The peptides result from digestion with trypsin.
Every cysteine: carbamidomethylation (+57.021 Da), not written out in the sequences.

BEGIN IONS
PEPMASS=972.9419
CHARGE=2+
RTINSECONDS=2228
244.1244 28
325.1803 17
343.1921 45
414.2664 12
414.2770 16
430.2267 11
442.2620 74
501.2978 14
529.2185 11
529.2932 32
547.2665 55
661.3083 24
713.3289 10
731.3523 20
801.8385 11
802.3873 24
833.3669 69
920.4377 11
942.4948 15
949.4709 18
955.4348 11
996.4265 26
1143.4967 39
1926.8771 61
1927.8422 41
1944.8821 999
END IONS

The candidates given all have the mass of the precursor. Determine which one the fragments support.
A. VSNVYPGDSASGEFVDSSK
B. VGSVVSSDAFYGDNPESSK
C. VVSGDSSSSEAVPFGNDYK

Select B (VGSVVSSDAFYGDNPESSK). Per candidate, the matched b and y ions number 1 for A, 13 for B and 2 for C.

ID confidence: 0.99
Explained peaks:
442.2620  b5
833.3669  y8
547.2665  y5
343.1921  b4
1143.4967  y10
529.2932  b6
244.1244  b3
996.4265  y9
802.3873  b9
661.3083  y6
731.3523  b8
949.4709  b10
325.1803  b4-H2O
501.2978  a6
414.2664  a5
801.8385  y15^2
713.3289  b8-H2O